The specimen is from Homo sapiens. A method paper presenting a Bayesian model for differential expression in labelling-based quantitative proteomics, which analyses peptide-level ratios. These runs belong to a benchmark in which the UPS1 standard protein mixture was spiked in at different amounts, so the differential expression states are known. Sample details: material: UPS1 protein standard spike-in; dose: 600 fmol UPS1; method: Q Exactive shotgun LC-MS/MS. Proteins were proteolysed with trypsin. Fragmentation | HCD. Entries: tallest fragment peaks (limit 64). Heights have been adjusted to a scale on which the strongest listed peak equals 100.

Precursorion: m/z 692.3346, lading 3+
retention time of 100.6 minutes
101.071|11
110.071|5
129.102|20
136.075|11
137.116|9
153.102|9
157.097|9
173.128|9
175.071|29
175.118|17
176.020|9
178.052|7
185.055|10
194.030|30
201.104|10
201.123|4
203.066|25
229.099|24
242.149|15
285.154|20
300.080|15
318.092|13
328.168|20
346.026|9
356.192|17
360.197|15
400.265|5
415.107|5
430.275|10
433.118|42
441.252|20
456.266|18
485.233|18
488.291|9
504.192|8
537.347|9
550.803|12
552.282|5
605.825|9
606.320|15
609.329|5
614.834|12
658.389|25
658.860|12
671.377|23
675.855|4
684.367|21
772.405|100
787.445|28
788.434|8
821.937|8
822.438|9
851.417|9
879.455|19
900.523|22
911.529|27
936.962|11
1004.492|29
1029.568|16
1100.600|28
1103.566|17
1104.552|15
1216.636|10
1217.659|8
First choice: DSDDVPMVLVGNKC[Carbamidomethyl]DLAAR [99%]
Elemental formula: C85H143N25O31S2 | Theoretical neutral mass: 2073.9823 Da | Taxon: Homo sapiens | Observed mass: 2073.982 Da
Explained peaks:
| m/z | ion |
|---|---|
| 175.071 | a(2) |
| 175.118 | y(1) |
| 185.055 | b(2)-H2O |
| 203.066 | b(2) |
| 300.080 | b(3)-H2O |
| 318.092 | b(3) |
| 328.168 | internal-VPM |
| 415.107 | b(4)-H2O |
| 430.275 | y(4) |
| 433.118 | b(4) |
| 441.252 | internal-PMVL |
| 552.282 | y(10)++ |
| 772.405 | y(14)++ |
| 821.937 | y(15)++ |
| 822.438 | y(15)++ isotope |
| 879.455 | y(16)++ |
| 936.962 | y(17)++ |
| 1004.492 | y(9) |
| 1103.566 | y(10) |
| 1216.636 | y(11) |